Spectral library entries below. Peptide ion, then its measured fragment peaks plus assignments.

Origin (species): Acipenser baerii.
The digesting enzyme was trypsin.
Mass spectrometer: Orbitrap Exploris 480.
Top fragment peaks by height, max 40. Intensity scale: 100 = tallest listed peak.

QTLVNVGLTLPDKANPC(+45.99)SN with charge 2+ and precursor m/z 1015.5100
110.071/17,
120.081/21,
129.099/35,
130.071/10,
147.113/13,
175.115/15,
185.118/13,
187.125/10,
197.127/11,
212.107/18,
215.139/17 int(TL),
230.113/28 b2,
271.144/19,
325.186/18 b3-H2O,
341.183/17 int(PDK),
343.199/19 b3,
425.243/14 b4-NH3,
466.145/30 y4,
526.262/22 int(PDKAN),
539.283/17 b5-NH3,
638.352/31 b6-NH3,
859.341/11,
910.502/16,
974.373/20 y9-NH3,
991.393/77 y9,
1104.478/18 y10,
1205.528/27 y11,
1318.628/12 y12,
1358.606/16 y13-NH3,
1375.637/61 y13,
1402.688/16,
1435.760/40,
1435.764/31,
1474.710/15 y14,
1499.759/100,
1547.852/11 b15-NH3,
1564.875/11 b15,
1588.731/26 y15,
1769.007/24,
2011.992/16
Assignment confidence: 99%